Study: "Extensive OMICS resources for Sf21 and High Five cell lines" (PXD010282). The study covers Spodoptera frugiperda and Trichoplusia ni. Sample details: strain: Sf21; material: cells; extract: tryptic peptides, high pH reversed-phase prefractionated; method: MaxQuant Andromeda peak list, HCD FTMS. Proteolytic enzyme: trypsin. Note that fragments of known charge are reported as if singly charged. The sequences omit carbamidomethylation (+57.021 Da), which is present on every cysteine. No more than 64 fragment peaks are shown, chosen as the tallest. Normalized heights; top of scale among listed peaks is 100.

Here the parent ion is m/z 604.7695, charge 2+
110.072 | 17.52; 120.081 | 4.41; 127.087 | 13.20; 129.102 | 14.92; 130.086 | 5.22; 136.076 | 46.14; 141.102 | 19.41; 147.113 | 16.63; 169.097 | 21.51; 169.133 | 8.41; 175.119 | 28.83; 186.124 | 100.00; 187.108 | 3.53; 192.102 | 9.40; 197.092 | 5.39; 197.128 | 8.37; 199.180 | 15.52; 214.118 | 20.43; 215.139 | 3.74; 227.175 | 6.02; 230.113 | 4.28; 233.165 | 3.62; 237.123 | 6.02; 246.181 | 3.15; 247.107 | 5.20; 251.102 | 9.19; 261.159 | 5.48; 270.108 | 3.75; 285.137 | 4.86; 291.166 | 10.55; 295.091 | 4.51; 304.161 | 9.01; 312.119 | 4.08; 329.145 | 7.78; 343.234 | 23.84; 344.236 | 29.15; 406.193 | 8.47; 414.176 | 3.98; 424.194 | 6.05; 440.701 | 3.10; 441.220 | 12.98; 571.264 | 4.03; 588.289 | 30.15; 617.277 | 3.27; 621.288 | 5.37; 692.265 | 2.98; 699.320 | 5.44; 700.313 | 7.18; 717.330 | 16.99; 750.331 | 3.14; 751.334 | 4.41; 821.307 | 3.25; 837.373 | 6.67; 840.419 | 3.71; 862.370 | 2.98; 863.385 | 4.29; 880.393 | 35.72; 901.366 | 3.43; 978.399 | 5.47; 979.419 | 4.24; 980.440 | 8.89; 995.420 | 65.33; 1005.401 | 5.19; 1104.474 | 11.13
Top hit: NVDYEFHER, 99%
Mods: none
Elemental formula: C53H73N15O18
Theoretical neutral mass: 1207.5258 Da
Precursor error: -1.1 ppm
Explained intensity: 56%
Bond coverage: 7 of 8
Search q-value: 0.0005
Precursor neutral mass: 1207.524 Da
Order not shown by the fragments: N1-V2
Fragment matches: 110.072 imm(H), 120.081 imm(F), 136.076 imm(Y), 175.119 y1+, 186.124 a2+, 197.092 b2-NH3+, 214.118 b2+, 285.137 int. FH, 304.161 y2+, 312.119 b3-NH3+, 329.145 b3+, 414.176 int. EFH, 424.194 y3-NH3+, 440.701 y6++, 441.220 y3+, 571.264 y4-NH3+, 588.289 y4+, 699.320 y5-H2O+, 717.330 y5+, 880.393 y6+, 978.399 y7-NH3+, 995.420 y7+